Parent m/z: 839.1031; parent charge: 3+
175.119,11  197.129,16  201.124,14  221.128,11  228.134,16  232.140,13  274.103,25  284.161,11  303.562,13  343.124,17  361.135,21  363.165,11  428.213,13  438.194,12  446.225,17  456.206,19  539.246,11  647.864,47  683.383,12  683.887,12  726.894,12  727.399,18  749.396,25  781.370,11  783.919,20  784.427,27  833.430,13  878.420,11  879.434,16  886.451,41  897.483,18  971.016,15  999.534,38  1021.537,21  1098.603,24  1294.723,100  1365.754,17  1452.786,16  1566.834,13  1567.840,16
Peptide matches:
1. TGDSLTFNLNSAPVVLHQEFLGR, near certain
Molecular formula: C112H175N31O35 | Mass error: +0.3 ppm | Explained intensity: 84% | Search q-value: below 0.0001
Identified fragments: y1 (175.12) | int(PV) (197.13) | int(SL) (201.12) | int(NL) (228.13) | y2 (232.14) | b3 (274.10) | b4-18 (343.12) | b4 (361.14) | int(TFN) (363.17) | b5-18 (456.21) | y11^2+ (647.86) | y12^2+ (683.38) | y12^2+ M+1 (683.89) | y13^2+ (726.89) | y13^2+ M+1 (727.40) | y6 (749.40) | y14^2+ (783.92) | y14^2+ M+1 (784.43) | prec-17^3+ (833.43) | y7 (886.45) | y16^2+ (897.48) | y17^2+ (971.02) | y8 (999.53) | y18^2+ (1021.54) | y9 (1098.60) | y11 (1294.72) | y12 (1365.75) | y13 (1452.79) | y14 (1566.83) | y14 M+1 (1567.84)

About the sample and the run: The specimen is from Bos taurus. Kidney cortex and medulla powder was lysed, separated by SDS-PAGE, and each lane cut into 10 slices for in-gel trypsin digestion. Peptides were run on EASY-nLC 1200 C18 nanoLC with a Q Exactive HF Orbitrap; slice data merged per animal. Sample details: strain: German Holstein; material: kidney cortex and medulla; medium: total mixed ration, 15% crude protein. Proteolysis: trypsin. Measurements were performed with Q Exactive HF as the instrument.